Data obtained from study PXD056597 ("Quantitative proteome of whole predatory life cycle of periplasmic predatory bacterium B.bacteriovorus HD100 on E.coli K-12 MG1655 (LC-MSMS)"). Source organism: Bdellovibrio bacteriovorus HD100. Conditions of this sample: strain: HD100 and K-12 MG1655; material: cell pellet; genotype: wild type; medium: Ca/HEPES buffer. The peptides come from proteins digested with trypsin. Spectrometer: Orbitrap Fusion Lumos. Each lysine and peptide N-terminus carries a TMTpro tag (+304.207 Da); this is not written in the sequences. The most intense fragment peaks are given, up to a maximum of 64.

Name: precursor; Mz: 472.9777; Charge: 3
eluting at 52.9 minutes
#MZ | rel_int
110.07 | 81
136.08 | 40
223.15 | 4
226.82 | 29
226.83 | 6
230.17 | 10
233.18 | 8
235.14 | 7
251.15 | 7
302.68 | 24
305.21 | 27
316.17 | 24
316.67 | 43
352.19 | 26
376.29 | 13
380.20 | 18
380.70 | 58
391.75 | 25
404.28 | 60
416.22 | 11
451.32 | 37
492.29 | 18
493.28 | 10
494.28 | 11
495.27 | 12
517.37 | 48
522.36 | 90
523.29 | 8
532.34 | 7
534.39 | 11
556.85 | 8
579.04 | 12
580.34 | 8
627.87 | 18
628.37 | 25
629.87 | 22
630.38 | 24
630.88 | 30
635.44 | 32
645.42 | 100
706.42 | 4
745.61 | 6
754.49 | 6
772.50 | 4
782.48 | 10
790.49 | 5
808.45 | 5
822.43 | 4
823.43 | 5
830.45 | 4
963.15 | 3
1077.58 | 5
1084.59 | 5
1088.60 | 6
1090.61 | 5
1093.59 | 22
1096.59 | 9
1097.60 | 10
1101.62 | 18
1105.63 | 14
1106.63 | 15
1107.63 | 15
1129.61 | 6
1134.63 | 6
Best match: VIQHLAK
Est. probability: 0.99
Precursor error: +0.2 ppm | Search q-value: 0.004 | Species: Bdellovibrio bacteriovorus | Neutral mass: 1415.911 Da | Residues whose order the peaks leave open: none
Fragment annotation: y1 = 451.32; y2 = 522.36; y3 = 635.44; y4 = 772.50; b1 = 404.28; b2 = 517.37; b3 = 645.42; b4 = 782.48; b4++ = 391.75; y4-H2O = 754.49; a1 = 376.29; int(HL-CO) = 223.15; int(HL) = 251.15; imm H = 110.07; whole tag = 305.21